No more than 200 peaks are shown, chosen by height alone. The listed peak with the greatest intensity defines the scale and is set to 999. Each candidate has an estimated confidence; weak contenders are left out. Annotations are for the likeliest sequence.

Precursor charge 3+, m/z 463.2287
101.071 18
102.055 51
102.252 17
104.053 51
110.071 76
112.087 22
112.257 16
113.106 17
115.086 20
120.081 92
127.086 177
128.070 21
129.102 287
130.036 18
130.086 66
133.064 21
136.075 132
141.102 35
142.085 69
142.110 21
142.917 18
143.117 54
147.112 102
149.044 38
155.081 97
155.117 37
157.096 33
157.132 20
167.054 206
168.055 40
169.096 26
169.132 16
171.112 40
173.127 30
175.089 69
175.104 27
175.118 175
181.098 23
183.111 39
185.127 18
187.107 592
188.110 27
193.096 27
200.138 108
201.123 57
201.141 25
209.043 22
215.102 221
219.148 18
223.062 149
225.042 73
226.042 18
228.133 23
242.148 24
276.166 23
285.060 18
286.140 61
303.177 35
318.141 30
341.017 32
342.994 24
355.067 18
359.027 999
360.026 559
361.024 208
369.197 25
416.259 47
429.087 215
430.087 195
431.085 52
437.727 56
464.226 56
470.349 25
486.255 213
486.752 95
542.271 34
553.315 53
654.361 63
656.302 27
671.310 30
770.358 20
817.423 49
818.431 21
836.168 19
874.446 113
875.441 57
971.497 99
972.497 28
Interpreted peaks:
* 101.071 = Q immonium
* 104.053 = M immonium
* 110.071 = H immonium
* 112.087 = R-NH3 immonium
* 136.075 = Y immonium
* 175.118 = y1
* 187.107 = a2
* 188.110 = a2 iso1
* 215.102 = b2
* 286.140 = b3
* 303.177 = y2
* 318.141 = int(PGY)
* 416.259 = y3
* 437.727 = y7++
* 486.255 = y8++
* 486.752 = y8++ iso1
* 553.315 = y4
* 654.361 = y5
* 817.423 = y6
* 818.431 = y6 iso1
* 874.446 = y7
* 971.497 = y8
* 972.497 = y8 iso1
Best candidate: DVAMPGYTHLQR (prob. 99%)
PTMs: none; Molecular formula: C60H94N18O18S; Theoretical neutral mass: 1386.6714 Da; Precursor mass error: -5.1 ppm; Explained intensity: 31%; Bond coverage: 10 of 11; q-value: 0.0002; From protein: Argininosuccinate lyase (argH, A0A0K2G7A4); Position in protein: 160-171; Organism: Nitrospira moscoviensis

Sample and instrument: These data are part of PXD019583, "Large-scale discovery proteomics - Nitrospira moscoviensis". Sampled organism(s): Nitrospira moscoviensis. Recorded for this sample: run type: fraction series; strain: M-1; genome: NZ_CP011801.1; material: cells; medium: NOB mineral salts medium with nitrite; setting: membrane bioreactor, steady state; extract: soluble protein fraction, high pH reversed-phase fractionated; fraction: high pH fraction 3. The proteins were cleaved with trypsin. Instrument for these spectra: Q Exactive.